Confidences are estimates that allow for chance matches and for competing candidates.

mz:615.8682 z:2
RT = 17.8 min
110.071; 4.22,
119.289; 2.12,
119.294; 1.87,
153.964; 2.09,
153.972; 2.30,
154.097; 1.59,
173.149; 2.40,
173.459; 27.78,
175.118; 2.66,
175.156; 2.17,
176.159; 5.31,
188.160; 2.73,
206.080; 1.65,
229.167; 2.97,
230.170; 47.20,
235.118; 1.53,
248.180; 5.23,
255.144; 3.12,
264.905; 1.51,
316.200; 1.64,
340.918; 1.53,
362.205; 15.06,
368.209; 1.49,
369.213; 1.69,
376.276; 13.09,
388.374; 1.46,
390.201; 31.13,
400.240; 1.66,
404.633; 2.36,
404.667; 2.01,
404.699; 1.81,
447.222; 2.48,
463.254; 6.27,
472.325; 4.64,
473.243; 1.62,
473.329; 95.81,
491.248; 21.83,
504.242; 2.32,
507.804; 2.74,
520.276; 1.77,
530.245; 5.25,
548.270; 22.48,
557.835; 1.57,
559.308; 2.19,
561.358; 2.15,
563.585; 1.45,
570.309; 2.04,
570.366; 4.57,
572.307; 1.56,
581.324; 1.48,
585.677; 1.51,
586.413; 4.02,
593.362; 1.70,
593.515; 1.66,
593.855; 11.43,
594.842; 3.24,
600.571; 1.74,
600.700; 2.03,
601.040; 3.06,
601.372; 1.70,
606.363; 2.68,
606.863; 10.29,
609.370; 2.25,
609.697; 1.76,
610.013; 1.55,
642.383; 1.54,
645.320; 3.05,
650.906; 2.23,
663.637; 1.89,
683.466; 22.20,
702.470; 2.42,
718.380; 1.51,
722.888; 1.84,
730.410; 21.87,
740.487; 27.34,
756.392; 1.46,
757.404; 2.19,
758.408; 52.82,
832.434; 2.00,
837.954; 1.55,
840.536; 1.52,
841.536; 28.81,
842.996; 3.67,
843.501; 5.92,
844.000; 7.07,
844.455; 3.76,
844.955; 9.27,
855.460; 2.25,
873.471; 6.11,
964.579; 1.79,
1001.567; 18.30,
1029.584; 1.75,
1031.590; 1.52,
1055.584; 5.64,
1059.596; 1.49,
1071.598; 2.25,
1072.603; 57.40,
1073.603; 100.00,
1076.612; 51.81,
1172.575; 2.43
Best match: [+229.1629]-C[+57.0215]TGPLPK[+229.1629], probability 99%
Molecular formula: C49[13C]8H97N11[15N]2O14S; Calculated mass: 1229.7208 Da; Precursor error: +0.9 ppm; Bonds covered: 6 of 6; Protein's organism: Homo sapiens; Neutral mass: 1229.722 Da; Stretches of unproven order: none
Fragment annotation: {"230.170": "cleaved tag", "362.205": "a1", "369.213": "internal-TGPL", "376.276": "y1", "390.201": "b1", "463.254": "a2", "473.243": "b2-H2O", "473.329": "y2", "491.248": "b2", "520.276": "a3", "548.270": "b3", "586.413": "y3", "606.863": "prec-H2O²⁺", "645.320": "b4", "683.466": "y4", "730.410": "a5", "740.487": "y5", "758.408": "b5", "841.536": "y6", "855.460": "b6"}

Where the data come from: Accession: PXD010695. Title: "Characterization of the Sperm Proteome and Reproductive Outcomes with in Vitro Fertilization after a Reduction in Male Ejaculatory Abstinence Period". Biological source: Homo sapiens. The proteins were cleaved with trypsin. Fragment spectra were generated by HCD and measured on Orbitrap Fusion.